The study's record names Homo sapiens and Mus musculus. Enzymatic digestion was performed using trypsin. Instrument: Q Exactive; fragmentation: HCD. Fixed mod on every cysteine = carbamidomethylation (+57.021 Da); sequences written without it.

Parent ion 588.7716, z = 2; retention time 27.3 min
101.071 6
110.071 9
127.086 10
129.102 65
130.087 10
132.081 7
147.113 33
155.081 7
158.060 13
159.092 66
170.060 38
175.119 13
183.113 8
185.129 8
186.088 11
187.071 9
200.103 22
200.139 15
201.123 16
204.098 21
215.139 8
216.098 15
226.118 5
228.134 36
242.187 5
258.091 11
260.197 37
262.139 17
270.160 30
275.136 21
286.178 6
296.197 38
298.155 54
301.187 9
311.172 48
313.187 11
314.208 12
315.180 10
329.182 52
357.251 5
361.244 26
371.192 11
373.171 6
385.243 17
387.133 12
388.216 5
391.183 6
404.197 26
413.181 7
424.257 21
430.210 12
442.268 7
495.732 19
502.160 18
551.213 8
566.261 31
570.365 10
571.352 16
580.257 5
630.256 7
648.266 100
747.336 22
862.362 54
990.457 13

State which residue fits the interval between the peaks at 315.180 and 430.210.
Delta = 115.030; match: aspartate (D) (residue mass 115.027).

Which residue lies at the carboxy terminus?
Residue: lysine (K).

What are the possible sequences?
WKDVPCEDK (99%)

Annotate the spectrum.
129.102,y1-H2O
130.087,y1-NH3
147.113,y1
159.092,imm. W
262.139,y2
298.155,b2-NH3
315.180,b2
373.171,y3-H2O
387.133,int PCE
391.183,y3
413.181,b3-NH3
430.210,b3
495.732,y8²⁺
502.160,int PCED
551.213,y4
580.257,prec-NH3²⁺
630.256,y5-H2O
648.266,y5
747.336,y6
862.362,y7
990.457,y8